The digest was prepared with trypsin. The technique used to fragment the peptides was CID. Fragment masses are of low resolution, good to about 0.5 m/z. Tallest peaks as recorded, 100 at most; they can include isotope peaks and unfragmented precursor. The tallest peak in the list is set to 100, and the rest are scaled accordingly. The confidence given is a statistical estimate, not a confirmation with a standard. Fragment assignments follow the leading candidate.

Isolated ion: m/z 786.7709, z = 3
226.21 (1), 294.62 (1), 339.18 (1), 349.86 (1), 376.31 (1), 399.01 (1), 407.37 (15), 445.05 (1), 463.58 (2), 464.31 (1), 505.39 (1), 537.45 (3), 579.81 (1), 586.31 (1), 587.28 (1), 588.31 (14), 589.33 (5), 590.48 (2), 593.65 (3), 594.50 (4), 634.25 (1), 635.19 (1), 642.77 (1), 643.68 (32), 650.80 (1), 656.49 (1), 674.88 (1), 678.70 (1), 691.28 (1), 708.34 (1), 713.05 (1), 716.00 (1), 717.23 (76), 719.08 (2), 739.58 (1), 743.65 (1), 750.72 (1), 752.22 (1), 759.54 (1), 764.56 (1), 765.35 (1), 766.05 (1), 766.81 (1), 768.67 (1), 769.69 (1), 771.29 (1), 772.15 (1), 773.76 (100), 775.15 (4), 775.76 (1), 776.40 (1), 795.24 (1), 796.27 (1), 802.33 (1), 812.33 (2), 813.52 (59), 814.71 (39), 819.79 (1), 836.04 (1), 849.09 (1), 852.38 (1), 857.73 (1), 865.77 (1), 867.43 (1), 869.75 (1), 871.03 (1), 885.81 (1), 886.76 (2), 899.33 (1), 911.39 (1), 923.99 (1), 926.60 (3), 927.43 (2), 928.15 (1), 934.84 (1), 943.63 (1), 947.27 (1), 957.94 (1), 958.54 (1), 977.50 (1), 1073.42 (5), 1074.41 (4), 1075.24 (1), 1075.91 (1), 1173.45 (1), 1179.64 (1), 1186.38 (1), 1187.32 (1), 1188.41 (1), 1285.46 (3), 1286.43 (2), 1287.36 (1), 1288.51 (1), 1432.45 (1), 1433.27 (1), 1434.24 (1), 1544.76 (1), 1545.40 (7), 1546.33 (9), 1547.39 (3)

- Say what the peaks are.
  y3 +PDK(+229.16) (588.31), y5 +PQ (813.52), y5(2+) (407.37), y6 +L (926.60), b9(2+) (593.65), b10 +V (1285.46), b11(2+) +F (717.23), b12(2+) +L (773.76), b6-NH3 (812.33), y9(2+) or b10(2+) (643.68), y3 iso1 (589.33), y5 iso1 (814.71), b10 iso1 (1286.43)

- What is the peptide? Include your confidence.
  (+229.16)-AQGLTEEDIVFLPQPDK(+229.16)
Assignment confidence: firm, 99%